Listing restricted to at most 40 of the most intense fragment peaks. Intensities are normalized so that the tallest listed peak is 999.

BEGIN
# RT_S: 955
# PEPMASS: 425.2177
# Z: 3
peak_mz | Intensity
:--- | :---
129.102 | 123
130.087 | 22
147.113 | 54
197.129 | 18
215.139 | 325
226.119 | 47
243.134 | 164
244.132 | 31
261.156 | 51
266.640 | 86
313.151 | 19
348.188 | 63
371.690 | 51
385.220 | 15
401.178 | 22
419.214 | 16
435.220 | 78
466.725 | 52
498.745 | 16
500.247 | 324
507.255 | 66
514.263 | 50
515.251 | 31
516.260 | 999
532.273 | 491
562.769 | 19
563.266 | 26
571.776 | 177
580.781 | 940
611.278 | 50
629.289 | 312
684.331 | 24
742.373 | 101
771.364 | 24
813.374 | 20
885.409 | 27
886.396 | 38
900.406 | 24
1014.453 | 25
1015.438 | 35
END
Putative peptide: LEVREDPSSNK, 99%
Mods: none; Formula: C52H88N16O21; Precursor mass error: +0.2 ppm; Measured neutral mass: 1272.631 Da; Residues whose order the peaks leave open: R4-D6
Fragment matches: 129.102 is y1-H2O | 130.087 is y1-NH3 | 147.113 is y1 | 215.139 is a2 | 243.134 is b2 | 244.132 is y2-NH3 | 261.156 is y2 | 266.640 is y5^2 | 348.188 is y3 | 371.690 is b6^2 | 385.220 is int EVR | 401.178 is int RED | 419.214 is precursor-H2O^3 | 435.220 is y4 | 466.725 is y8^2 | 500.247 is int VRED | 514.263 is y5-H2O | 515.251 is y5-NH3 | 516.260 is y9^2 | 532.273 is y5 | 571.776 is y10-H2O^2 | 580.781 is y10^2 | 629.289 is y6-H2O | 742.373 is b6

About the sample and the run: Sample details: run type: standard. Method used for fragmentation: HCD. Origin: chemical peptide synthesis.